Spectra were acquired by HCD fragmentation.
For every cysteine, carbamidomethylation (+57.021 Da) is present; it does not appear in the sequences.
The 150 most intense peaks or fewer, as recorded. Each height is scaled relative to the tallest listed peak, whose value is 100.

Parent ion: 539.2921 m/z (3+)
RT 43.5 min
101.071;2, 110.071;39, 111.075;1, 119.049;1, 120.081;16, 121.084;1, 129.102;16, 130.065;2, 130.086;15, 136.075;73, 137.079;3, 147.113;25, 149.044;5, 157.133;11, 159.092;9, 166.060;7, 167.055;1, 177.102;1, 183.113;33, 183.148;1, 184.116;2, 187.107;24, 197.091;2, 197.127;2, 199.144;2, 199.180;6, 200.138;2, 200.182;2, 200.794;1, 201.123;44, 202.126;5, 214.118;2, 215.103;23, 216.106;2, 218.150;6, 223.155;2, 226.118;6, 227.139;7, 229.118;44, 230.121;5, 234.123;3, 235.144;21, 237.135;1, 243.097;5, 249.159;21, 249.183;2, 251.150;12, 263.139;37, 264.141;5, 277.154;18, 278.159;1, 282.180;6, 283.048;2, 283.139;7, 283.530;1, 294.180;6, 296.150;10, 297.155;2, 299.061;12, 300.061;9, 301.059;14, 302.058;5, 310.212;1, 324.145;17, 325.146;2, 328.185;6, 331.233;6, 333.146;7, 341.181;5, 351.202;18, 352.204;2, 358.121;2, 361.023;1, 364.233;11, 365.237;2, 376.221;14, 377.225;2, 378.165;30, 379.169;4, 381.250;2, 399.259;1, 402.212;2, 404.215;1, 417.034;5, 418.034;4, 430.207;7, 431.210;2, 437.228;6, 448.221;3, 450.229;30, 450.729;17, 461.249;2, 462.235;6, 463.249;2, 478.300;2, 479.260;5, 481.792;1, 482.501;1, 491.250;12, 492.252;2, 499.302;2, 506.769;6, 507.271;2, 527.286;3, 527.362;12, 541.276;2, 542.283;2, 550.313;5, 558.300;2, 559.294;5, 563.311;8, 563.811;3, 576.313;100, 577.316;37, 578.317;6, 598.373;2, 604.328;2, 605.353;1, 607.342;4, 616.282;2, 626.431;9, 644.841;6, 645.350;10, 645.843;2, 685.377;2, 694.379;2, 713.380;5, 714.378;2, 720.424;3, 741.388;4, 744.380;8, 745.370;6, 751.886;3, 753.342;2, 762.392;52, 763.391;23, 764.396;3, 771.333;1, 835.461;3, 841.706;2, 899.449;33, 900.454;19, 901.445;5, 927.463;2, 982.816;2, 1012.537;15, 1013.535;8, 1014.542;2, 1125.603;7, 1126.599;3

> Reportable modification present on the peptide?
No.

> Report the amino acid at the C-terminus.
Lysine, symbol K.

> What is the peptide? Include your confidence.
LDVYLIHWPQGFK
Certainty: confident

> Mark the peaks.
576.313 y5, 136.075 imm Y, 762.392 y6, 201.123 a2, 229.118 b2, 110.071 imm H, 577.316 y5 13C, 263.139 int(VY), 899.449 y7, 450.229 y7^2+, 378.165 int(DVY), 147.113 y1, 187.107 int(DV-28), 215.103 int(DV), 763.391 y6 13C, 235.144 int(VY-28), 900.454 y7 13C, 351.202 y3, 277.154 y2-17, 450.729 y7^2+ 13C, 324.145 int(HW), 129.102 y1-18, 120.081 imm F, 130.086 y1-17, 1012.537 y8, 376.221 int(VYL), 251.150 int(IH), 491.250 b4, 364.233 int(LIH), 296.150 int(HW-28), 159.092 imm W, 1013.535 y8 13C, 563.311 y9^2+, 430.207 int(PQGF), 283.139 int(PQG), 506.769 y8^2+, 644.841 y10^2+, 437.228 int(IHW), 462.235 y4-17, 745.370 y6-17, 578.317 y5 13C2, 294.180 y2, 226.118 int(PQ), 328.185 b3, 202.126 a2 13C, 264.141 int(VY) 13C, 230.121 b2 13C, 479.260 y4, 550.313 int(LIHW), 379.169 int(DVY) 13C, 137.079 imm Y 13C, 563.811 y9^2+ 13C, 751.886 y12^2+, 764.396 y6 13C2, 325.146 int(HW) 13C, 377.225 int(VYL) 13C, 492.252 b4 13C, 1014.542 y8 13C2, 604.328 b5, 223.155 int(IH-28), 101.071 imm Q, 507.271 y8^2+ 13C, 461.249 y4-18, 297.155 int(HW-28) 13C, 431.210 int(PQGF) 13C, 352.204 y3 13C, 365.237 int(LIH) 13C, 694.379 y11^2+, 216.106 int(DV) 13C, 111.075 imm H 13C, 278.159 y2-17 13C, 121.084 imm F 13C

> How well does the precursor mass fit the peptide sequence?
That is an error of -0.9 ppm, since the calculated m/z is 539.2926.

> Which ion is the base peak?
m/z 576.313: y5, the last 5 residues (PQGFK), charge 1+.